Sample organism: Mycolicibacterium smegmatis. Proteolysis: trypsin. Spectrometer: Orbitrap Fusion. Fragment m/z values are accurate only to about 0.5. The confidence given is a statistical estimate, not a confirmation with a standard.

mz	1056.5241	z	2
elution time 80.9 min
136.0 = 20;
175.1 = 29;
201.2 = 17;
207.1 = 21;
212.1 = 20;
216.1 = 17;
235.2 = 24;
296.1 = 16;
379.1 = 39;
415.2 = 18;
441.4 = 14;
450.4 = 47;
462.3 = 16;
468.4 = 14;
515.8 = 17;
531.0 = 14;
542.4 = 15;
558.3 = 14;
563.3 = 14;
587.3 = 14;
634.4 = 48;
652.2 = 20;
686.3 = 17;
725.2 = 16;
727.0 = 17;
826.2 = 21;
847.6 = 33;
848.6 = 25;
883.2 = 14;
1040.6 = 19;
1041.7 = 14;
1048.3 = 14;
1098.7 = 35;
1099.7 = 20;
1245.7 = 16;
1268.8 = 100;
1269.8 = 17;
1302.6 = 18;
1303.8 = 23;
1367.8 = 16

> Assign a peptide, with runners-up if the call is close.
YAINNSFGFGGHNVALAFGR
Est. probability: 0.99
Could also be: nothing close

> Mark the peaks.
175.1 y1, 207.1 a2, 235.2 b2, 379.1 y3, 450.4 y4, 462.3 b4, 558.3 b5-18, 563.3 y5, 634.4 y6, 652.2 y13^2, 826.2 y16^2, 847.6 y8, 883.2 y17^2, 1098.7 y11, 1099.7 y11 M+1, 1245.7 y12, 1302.6 y13